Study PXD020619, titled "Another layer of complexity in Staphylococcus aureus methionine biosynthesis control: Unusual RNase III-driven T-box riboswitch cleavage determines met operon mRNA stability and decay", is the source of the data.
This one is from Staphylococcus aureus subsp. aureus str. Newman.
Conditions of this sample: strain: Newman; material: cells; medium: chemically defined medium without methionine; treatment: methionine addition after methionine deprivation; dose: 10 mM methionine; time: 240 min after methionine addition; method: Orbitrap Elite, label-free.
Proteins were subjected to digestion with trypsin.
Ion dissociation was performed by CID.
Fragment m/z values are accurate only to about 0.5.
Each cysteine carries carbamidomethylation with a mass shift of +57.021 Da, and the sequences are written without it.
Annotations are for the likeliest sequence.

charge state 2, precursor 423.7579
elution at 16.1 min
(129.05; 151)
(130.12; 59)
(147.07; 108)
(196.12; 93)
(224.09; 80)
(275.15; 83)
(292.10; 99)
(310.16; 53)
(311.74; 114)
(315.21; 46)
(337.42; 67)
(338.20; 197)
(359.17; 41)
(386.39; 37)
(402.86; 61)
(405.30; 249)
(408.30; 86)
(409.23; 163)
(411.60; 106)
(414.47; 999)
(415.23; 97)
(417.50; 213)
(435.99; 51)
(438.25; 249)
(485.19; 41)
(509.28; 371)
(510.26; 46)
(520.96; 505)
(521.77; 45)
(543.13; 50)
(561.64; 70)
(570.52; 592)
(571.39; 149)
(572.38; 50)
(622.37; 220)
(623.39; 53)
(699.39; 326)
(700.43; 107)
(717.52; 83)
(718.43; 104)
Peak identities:
147.07: y1+
275.15: y2+
438.25: y3+
509.28: y4+
622.37: y5+
311.74: y5++
338.20: b3+
409.23: b4+
700.43: b6+
129.05: y1-H2O+
718.43: y6-NH3+
310.16: a3+
414.47: parent-H2O++
510.26: y4+ isotope
623.39: y5+ isotope
Best hit: [Gln->pyro-Glu]-QLLAYKK
Chance of being right: 99%
Alternatives: nothing close
Formula: C41H67N9O10
Mass error: +0.2 ppm
Explained intensity: 48%
Cleavages seen: 5 of 6
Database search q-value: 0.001
Protein: Large ribosomal subunit protein bL35 (rpmI, A6QHL3)
Organism: Staphylococcus aureus
Precursor neutral mass: 845.501 Da
Order not fixed by the main ion series: Q1-L2